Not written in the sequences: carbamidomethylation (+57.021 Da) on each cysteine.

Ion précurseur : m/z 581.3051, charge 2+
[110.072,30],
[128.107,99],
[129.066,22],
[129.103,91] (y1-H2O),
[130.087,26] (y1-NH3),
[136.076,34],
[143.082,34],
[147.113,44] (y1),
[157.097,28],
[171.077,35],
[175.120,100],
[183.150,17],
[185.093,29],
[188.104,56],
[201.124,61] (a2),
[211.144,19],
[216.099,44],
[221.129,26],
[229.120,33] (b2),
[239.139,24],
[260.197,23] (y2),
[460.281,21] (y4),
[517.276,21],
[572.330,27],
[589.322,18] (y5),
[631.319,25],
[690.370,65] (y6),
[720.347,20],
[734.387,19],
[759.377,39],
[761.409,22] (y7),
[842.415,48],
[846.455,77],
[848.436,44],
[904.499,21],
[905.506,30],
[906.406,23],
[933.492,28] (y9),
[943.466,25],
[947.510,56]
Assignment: VETAATEAELK
Confidence: 0.99
Other candidates: none
Modifications: none; Chemical formula: C49H84N12O20; Share of listed intensity explained: 29%; Bonds covered: 7 of 10; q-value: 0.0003

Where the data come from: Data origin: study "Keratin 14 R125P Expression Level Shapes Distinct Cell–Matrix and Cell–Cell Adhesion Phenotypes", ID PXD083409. Origin (species): Homo sapiens. Experimental condition: material: integrin adhesion complexes from keratinocytes; time: 72 h culture; extract: DTBP-crosslinked integrin adhesion complex isolation, in-gel trypsin digestion. The peptides result from digestion with trypsin. Spectra were acquired on Q Exactive HF.